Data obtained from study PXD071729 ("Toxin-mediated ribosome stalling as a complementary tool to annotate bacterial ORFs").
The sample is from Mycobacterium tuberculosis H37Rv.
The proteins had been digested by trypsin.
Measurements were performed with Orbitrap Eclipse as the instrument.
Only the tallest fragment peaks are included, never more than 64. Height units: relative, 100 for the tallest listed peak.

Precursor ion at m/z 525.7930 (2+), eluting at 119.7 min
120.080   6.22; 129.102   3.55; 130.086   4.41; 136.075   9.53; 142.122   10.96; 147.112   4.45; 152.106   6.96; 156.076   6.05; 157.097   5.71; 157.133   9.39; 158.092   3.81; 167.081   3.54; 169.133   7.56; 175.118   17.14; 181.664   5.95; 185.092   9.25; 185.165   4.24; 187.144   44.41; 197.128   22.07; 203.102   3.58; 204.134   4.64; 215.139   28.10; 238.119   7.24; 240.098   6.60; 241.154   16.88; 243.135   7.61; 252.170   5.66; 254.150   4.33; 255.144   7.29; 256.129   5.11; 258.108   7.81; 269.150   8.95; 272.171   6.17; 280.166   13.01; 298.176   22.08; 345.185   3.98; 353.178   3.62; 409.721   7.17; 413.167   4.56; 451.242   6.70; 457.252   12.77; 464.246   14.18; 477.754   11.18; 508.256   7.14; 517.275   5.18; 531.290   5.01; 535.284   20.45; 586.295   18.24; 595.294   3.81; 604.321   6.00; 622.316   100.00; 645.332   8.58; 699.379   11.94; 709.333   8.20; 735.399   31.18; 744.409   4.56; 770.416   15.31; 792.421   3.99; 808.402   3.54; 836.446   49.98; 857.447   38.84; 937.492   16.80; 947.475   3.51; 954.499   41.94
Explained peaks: 158.092 [y1-NH3]; 175.118 [y1]; 185.092 [int(TT-H2O)]; 187.144 [a2]; 197.128 [b2-H2O]; 203.102 [int(TT)]; 215.139 [b2]; 298.176 [b3-H2O]; 409.721 [y8-H2O++]; 464.246 [y4]; 517.275 [precursor-NH3++]; 535.284 [y5]; 622.316 [y6]; 735.399 [y7]; 836.446 [y8]; 937.492 [y9]
Match: LTTISASTTR
Reliability: 99%
Modifications: none | Chemical formula: C43H79N13O17 | Intensity explained: 49% | Bond coverage: 7 of 9 | Precursor neutral mass: 1049.571 Da